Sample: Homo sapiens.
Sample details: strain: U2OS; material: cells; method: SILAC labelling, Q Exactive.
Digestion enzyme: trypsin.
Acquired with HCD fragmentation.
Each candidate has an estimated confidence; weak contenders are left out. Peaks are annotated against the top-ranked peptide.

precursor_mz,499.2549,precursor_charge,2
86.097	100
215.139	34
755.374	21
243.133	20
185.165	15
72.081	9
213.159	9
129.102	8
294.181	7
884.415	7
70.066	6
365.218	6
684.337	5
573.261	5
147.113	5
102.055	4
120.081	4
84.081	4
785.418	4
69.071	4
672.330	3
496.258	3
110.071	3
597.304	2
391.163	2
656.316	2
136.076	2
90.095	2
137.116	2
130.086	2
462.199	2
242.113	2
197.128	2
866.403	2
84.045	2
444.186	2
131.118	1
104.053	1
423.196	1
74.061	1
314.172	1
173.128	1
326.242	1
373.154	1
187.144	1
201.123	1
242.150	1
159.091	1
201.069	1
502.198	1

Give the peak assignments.
* 147.11 = y1 +K
* 294.18 = y2 +F
* 365.22 = y3 +A
* 496.26 = y4 +M
* 597.30 = y5 +T
* 684.34 = y6 +S
* 755.37 = y7 +A
* 884.42 = y8 +Q(+0.98)
* 243.13 = b2 +IQ(+0.98)
* 314.17 = b3 +A
* 129.10 = y1-H2O
* 130.09 = y1-NH3
* 866.40 = y8-H2O
* 215.14 = a2
* 391.16 = int ASTM
* 74.06 = imm(T)
* 84.08 = imm(K-NH3)
* 86.10 = imm(L/I)
* 104.05 = imm(M)
* 120.08 = imm(F)

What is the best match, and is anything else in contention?
IQ(+0.98)ASTMAFK
P(correct): 99%

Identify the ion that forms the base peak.
That peak, m/z 86.097, is imm(L/I): the immonium ion of leucine or isoleucine.